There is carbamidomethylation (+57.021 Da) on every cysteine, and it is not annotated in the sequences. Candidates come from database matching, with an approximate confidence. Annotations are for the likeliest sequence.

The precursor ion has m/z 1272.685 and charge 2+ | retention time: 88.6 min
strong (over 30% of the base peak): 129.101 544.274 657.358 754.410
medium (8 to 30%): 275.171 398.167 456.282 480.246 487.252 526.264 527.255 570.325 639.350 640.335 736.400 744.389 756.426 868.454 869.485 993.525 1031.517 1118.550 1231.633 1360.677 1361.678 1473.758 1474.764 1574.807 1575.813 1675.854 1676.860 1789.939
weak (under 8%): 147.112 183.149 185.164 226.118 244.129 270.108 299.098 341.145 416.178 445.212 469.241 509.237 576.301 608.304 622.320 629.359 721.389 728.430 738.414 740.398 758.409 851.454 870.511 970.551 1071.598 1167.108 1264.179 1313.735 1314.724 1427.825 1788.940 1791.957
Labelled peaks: 147.112 y1, 275.171 y3, 487.252 y5, 544.274 y6, 754.410 y8, 868.454 y9, 1031.517 y10, 1118.550 y11, 1231.633 y12, 1360.677 y13, 1473.758 y14, 1574.807 y15, 1675.854 y16, 1788.940 y17, 456.282 b4, 570.325 b5, 657.358 b6, 756.426 b7, 970.551 b9, 1071.598 b10, 1313.735 b12, 129.101 y1-H2O, 469.241 y5-H2O, 526.264 y6-H2O, 736.400 y8-H2O, 639.350 b6-H2O, 640.335 b6-NH3, 738.414 b7-H2O, 185.164 a2, 629.359 a6, 728.430 a7, 1264.179 precursor-NH3(2+), 244.129 internal KD, 270.108 internal GPD, 341.145 internal PDGA, 416.178 internal DNSV, 480.246 internal PIGPD, 1361.678 y13 13C, 1474.764 y14 13C, 1575.813 y15 13C, 1676.860 y16 13C
Sequence: VLKDNSVITTLELSYNPIGPDGAK - very strong
PTMs: none | Calculated monoisotopic mass: 2543.3483 Da | Bond coverage: 17 of 23 | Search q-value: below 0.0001 | Source protein: Protein NLRC3 (KIW84_023345, A0A9D4YDX6) | Organism: Pisum sativum | Observed mass: 2543.355 Da

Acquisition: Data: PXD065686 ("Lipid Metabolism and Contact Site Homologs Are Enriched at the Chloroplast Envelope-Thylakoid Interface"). This one is from Lathyrus oleraceus. The study asks how lipids move from the chloroplast envelope to the thylakoid membrane, testing for direct membrane contacts. Pea chloroplast membranes were split into inner envelope and thylakoid fractions and then separated on continuous sucrose gradients. Serial gradient fractions were profiled by proteomics to find proteins enriched in an intermediate-density membrane population. Recorded for this sample: material: chloroplast membrane fraction; extract: sucrose gradient membrane fraction, in-gel tryptic digest. The proteins underwent trypsin digestion. Instrument used: Orbitrap Eclipse.